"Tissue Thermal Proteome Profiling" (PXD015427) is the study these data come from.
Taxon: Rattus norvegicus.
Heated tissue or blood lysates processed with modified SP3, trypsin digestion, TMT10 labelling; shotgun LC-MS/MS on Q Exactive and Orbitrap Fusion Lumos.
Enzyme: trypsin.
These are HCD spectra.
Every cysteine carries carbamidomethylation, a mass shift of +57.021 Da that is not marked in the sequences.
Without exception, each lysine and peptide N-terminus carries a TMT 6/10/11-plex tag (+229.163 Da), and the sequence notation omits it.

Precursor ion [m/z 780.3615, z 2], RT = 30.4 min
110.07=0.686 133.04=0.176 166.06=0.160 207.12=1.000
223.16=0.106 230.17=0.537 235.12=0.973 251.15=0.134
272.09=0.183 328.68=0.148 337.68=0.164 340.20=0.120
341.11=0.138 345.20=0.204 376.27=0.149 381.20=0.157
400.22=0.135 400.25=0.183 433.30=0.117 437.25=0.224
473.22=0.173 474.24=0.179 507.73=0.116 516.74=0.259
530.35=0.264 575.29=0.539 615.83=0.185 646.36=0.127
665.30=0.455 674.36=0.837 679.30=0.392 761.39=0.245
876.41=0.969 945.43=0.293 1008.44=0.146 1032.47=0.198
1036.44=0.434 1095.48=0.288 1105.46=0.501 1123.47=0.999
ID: DETVSDCSPHIA (99%)
Error: -3.3 ppm | Explained intensity: 73% | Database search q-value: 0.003 | Species: Rattus norvegicus | Order not fixed by the main ion series: I11-A12
Ions assigned: 110.07 -> imm H; 133.04 -> imm C(cam); 207.12 -> int(PH-CO); 223.16 -> int(HI-CO); 230.17 -> tag ion; 235.12 -> int(PH); 251.15 -> int(HI); 340.20 -> y3; 345.20 -> b1; 437.25 -> y4; 474.24 -> b2; 575.29 -> b3; 646.36 -> a4; 674.36 -> b4; 679.30 -> b10^2; 761.39 -> b5; 876.41 -> b6; 1036.44 -> b7; 1095.48 -> a8; 1105.46 -> b8-H2O; 1123.47 -> b8